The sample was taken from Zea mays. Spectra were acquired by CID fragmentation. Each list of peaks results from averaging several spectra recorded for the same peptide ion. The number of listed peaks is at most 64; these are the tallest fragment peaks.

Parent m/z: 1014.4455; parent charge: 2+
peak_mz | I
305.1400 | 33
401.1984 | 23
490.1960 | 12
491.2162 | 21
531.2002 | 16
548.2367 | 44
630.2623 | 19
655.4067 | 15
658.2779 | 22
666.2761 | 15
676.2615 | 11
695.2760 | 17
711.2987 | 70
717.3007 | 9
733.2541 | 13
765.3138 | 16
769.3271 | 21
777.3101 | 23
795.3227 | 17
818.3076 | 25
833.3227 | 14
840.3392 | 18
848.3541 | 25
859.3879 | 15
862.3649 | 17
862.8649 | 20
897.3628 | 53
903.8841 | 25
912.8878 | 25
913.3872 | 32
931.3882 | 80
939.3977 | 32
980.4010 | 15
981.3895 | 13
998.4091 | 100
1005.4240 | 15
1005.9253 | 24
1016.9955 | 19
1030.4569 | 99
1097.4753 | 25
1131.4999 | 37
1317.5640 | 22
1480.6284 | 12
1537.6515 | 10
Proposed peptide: VVDSPC(+57.02)C(+57.02)LVTGEYGWTAN
Match confidence: 0.99
PTMs: carbamidomethylation on C6 and carbamidomethylation on C7
Formula: C87H130N22O30S2
Share of listed intensity explained: 70%
Backbone bonds with an ion: 11 of 17
What each peak is: y3 (305.1400), b4 (401.1984), y4 (491.2162), int. PC(+57.02)C(+57.02)L (531.2002), y5 (548.2367), int. PC(+57.02)C(+57.02)LV (630.2623), b6 (658.2779), y6 (711.2987), b7 (818.3076), y7 (840.3392), y8 (897.3628), b8-H2O (913.3872), b8 (931.3882), y9-H2O (980.4010), y9-NH3 (981.3895), y9 (998.4091), parent-H2O++ (1005.4240), parent-NH3++ (1005.9253), b9 (1030.4569), y10 (1097.4753), b10 (1131.4999), b12 (1317.5640), b13 (1480.6284), b14 (1537.6515)